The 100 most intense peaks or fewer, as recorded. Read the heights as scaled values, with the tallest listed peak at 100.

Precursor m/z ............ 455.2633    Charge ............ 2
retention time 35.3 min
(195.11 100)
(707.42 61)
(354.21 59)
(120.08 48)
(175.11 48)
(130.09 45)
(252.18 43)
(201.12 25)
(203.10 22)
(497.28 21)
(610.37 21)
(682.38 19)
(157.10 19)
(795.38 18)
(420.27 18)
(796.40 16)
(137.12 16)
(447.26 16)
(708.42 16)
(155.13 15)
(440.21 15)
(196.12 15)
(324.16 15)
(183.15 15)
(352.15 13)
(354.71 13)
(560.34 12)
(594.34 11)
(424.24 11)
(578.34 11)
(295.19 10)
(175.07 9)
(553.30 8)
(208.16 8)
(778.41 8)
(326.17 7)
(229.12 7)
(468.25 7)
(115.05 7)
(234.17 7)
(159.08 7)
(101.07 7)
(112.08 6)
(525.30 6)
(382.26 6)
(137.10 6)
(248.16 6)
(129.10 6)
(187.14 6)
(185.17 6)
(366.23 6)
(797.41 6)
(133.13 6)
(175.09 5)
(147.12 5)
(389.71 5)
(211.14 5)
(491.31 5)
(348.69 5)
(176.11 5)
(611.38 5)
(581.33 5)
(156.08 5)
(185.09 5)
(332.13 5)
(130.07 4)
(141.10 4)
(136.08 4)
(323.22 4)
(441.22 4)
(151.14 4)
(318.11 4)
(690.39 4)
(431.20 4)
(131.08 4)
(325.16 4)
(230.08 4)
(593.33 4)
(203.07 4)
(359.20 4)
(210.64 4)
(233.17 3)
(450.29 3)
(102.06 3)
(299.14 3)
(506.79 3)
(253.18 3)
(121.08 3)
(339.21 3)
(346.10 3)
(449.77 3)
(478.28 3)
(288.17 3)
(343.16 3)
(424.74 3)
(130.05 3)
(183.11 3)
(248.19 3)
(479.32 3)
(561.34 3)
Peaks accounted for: y1+ = 155.13, y3+ = 382.26, y4+ = 497.28, y5+ = 610.37, y6+ = 707.42, y6++ = 354.21, b2+ = 203.10, y1-H2O+ = 137.12, y6-NH3+ = 690.39, b2-H2O+ = 185.09, a2+ = 175.11, internal PID = 326.17, internal IDN = 343.16, internal PIDN = 440.21, a2+ iso1 = 176.11, y6++ iso1 = 354.71, internal PIDN iso1 = 441.22, y6+ iso1 = 708.42
Sequence: TTPIDNLK(+8) (confident)
Mods: a heavy SILAC label on K8
Chemical formula: C33[13C]6H68N8[15N]2O14
Error: +6.8 ppm
Matched intensity: 31%
Bonds covered: 5 of 7
Protein match: WD repeat-containing protein 17 (WDR17, Q8IZU2)
Order not shown by the fragments: N6-L7

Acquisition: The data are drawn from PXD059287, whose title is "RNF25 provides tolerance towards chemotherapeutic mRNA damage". The sample analysed here came from Homo sapiens. Sample conditions: strain: HAP1; material: cells; dose: 5 µM; time: 4 hours; extract: diGly (ubiquitin remnant) peptide enrichment. Cleaved with trypsin. Spectra were recorded on Q Exactive Plus using HCD fragmentation.